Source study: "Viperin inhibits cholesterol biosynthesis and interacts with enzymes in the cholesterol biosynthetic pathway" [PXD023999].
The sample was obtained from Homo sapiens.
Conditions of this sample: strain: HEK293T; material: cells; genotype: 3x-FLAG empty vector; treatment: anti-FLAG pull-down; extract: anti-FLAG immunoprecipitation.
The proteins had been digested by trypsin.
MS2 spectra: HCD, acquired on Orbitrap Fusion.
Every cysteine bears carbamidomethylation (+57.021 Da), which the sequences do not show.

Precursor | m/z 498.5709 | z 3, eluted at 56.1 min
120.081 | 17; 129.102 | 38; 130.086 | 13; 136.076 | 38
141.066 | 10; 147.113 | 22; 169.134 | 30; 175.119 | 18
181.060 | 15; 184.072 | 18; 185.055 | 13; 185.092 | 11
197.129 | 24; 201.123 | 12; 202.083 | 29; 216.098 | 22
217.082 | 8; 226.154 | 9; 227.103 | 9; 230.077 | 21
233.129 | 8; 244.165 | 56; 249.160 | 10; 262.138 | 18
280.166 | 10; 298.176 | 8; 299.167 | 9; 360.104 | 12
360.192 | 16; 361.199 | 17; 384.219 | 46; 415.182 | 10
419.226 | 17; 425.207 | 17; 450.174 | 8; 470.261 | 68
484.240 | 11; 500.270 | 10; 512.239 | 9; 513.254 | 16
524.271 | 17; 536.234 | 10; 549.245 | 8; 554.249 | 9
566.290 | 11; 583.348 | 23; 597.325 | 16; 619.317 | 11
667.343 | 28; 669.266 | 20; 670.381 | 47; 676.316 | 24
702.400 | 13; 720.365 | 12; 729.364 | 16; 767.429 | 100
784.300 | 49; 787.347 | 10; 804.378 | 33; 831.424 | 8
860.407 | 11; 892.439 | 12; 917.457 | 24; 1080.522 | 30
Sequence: IKEEPLDDEYDK 0.99
Backbone bonds with an ion: 8 of 11 | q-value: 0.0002 | Protein match: Zinc finger MYM-type protein 4 (ZMYM4, Q5VZL5)
Peaks accounted for: 147.11 -> y1; 262.14 -> y2; 425.21 -> y3; 554.25 -> y4; 669.27 -> y5; 784.30 -> y6; 500.27 -> b4; 597.33 -> b5; 299.17 -> b5²⁺; 129.10 -> y1-H2O; 130.09 -> y1-NH3; 536.23 -> y4-H2O; 136.08 -> imm(Y)